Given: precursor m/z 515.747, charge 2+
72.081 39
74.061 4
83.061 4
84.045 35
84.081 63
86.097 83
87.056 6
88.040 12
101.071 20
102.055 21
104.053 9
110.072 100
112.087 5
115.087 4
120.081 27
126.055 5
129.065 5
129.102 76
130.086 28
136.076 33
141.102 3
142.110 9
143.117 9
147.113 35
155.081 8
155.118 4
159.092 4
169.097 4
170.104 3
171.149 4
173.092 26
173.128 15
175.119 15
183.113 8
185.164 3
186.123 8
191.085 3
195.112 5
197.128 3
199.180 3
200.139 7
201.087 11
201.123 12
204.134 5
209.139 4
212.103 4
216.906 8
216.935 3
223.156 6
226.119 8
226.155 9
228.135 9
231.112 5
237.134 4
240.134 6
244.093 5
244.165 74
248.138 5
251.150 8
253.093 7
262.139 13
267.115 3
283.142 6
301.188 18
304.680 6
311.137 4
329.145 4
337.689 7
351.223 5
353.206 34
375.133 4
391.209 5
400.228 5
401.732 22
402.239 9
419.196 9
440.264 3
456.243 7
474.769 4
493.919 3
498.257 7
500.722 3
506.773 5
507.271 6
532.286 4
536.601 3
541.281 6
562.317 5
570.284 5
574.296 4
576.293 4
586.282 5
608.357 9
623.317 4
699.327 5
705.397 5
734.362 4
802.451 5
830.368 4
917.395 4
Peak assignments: 147.113: y1 +K | 244.165: y2 +P | 456.243: y4 +PD | 570.284: y5 +N | 699.327: y6 +E | 830.368: y7 +M | 917.395: y8 +S | 201.123: b2 +LS | 129.102: y1-H2O | 130.086: y1-NH3 | 226.155: y2-H2O | 183.113: b2-H2O | 173.128: a2 | 375.133: int MEN | 84.045: Imm-E-H2O | 84.081: Imm-K-NH3 | 86.097: Imm-L/I | 87.056: Imm-N | 88.040: Imm-D | 102.055: Imm-E | 104.053: Imm-M
Likeliest peptide: LSMENPDPK [secure]
Modified residues: none | Calculated mass: 1029.4801 Da | Bond coverage: 7 of 8 | Organism: Mus musculus

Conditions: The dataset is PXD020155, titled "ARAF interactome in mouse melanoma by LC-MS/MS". The material is from Mus musculus. Experimental condition: strain: NRAS-mutated mouse melanoma cells; material: cultured melanoma cells; medium: HAM F-12 with 10% fetal bovine serum; extract: anti-ARAF immunoprecipitation, on-bead tryptic digest. The protease used was trypsin. Acquisition: HCD on Q Exactive HF-X.